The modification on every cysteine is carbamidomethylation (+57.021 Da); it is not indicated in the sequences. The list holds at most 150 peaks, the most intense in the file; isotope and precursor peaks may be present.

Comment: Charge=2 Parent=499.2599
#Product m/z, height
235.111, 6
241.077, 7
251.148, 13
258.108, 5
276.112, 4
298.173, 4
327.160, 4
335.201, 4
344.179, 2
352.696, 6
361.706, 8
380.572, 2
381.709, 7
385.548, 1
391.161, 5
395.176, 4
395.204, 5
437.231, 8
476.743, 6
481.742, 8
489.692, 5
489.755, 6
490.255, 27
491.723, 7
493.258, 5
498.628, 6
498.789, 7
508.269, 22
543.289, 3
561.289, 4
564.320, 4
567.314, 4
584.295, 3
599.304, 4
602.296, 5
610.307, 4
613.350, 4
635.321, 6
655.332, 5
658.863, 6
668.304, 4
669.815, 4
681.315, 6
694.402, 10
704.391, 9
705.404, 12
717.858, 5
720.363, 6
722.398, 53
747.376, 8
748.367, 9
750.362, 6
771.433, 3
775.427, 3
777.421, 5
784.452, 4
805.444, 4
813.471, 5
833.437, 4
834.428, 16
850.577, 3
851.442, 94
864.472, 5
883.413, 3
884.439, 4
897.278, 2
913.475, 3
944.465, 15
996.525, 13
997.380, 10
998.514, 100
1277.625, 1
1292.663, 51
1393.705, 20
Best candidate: IHWAK[hydroxyisobutyryl]EQ, 90%
Mods: hydroxyisobutyrylation on K5; Precursor error: +2.4 ppm; Cleavages seen: 6 of 6; Protein's organism: Mus musculus; Precursor neutral mass: 996.505 Da; Stretches of unproven order: none
Fragment matches: 490.255 (y3), 561.289 (y4), 747.376 (y5), 884.439 (y6), 251.148 (b2), 437.231 (b3), 508.269 (b4), 722.398 (b5), 361.706 (b5²⁺), 851.442 (b6), 258.108 (y2-H2O), 543.289 (y4-H2O), 704.391 (b5-H2O), 352.696 (b5-H2O²⁺), 833.437 (b6-H2O), 834.428 (b6-NH3), 694.402 (a5)

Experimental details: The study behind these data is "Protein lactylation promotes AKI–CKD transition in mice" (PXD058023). Sampled organism(s): Mus musculus. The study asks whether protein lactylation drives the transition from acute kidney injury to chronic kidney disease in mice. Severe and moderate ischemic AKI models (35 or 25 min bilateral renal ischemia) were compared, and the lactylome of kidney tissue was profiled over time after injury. Conditions of this sample: material: kidney. Enzymatic digestion was performed using trypsin. Instrument of acquisition: timsTOF Pro. Multiply charged fragments may be listed at their singly charged m/z, since the data were charge-deconvoluted.